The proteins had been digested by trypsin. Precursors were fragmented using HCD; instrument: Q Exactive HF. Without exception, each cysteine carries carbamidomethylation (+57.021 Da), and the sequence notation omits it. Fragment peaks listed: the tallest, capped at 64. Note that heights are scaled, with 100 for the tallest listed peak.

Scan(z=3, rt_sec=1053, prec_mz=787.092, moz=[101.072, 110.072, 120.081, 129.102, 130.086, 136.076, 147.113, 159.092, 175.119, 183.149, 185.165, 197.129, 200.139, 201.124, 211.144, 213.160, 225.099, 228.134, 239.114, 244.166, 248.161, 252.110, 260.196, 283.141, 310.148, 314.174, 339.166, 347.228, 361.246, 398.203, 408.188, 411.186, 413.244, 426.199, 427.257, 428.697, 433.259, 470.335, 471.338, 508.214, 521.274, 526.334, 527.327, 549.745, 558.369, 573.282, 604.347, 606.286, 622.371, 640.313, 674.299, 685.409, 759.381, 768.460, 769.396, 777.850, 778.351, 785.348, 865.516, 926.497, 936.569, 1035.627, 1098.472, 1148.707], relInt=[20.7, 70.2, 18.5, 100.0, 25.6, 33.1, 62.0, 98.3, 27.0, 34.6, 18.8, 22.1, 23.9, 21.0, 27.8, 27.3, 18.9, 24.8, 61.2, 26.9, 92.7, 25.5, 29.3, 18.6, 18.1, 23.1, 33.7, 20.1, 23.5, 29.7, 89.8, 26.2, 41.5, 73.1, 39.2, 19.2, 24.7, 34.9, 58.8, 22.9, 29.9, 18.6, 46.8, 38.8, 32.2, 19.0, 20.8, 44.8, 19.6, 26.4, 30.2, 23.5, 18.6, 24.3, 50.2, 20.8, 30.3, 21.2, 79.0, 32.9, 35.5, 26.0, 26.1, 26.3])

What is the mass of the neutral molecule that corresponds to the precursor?
Multiplying (m/z − 1.00728) by 3 gives a neutral mass of 2358.254 Da.

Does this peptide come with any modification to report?
No modification to report.

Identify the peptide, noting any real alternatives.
{"THATSASEAQNILVAPGPIKEPK": "99%"}

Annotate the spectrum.
101.072: imm. Q, 110.072: imm. H, 129.102: y1-18, 130.086: y1-17, 147.113: y1, 239.114: b2, 244.166: y2, 310.148: b3, 428.697: b9^2, 433.259: y8^2, 549.745: b11^2, 606.286: b12^2, 768.460: y7, 785.348: b8, 865.516: y8, 936.569: y9, 1035.627: y10, 1098.472: b11, 1148.707: y11

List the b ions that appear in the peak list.
b2, b3, b8, b9, b11 and b12.

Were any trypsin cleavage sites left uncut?
Yes, 1; the enzyme did not cut after K20.